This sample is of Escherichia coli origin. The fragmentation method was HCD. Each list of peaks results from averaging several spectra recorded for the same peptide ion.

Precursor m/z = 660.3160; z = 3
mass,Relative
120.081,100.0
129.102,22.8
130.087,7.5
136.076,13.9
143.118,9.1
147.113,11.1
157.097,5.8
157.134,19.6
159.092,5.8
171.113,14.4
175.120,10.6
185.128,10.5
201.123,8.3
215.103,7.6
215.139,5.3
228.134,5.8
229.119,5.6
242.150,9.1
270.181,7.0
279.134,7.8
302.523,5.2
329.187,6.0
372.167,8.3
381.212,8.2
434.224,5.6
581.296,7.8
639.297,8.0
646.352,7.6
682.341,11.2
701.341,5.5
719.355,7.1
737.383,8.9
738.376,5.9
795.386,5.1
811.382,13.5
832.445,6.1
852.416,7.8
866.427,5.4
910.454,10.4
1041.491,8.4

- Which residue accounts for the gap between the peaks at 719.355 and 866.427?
  The gap amounts to 147.072; the matching residue is phenylalanine (F) at residue mass 147.068.

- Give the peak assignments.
  - 147.113: y1 +K
- 381.212: y3 +SF
- 639.297: y5 +EE
- 738.376: y6 +V
- 795.386: y7 +G
- 852.416: y8 +G
- 372.167: b3 +YAH
- 719.355: b6 +VTF
- 866.427: b7 +F
- 129.102: y1-H2O
- 130.087: y1-NH3
- 701.341: b6-H2O
- 157.097: int(GV)
- 201.123: int(VT)
- 229.119: int(VE)
- 120.081: Imm-F
- 136.076: Imm-Y

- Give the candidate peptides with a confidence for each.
  1. YAHVTFFFNGGVEESFK	0.99

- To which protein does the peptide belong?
  2,3-bisphosphoglycerate-independent phosphoglycerate mutase (gpmI, P37689), residues 337 to 353.

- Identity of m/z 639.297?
  Peak at m/z 639.297, assigned y5: the last 5 residues (EESFK), charge 1+.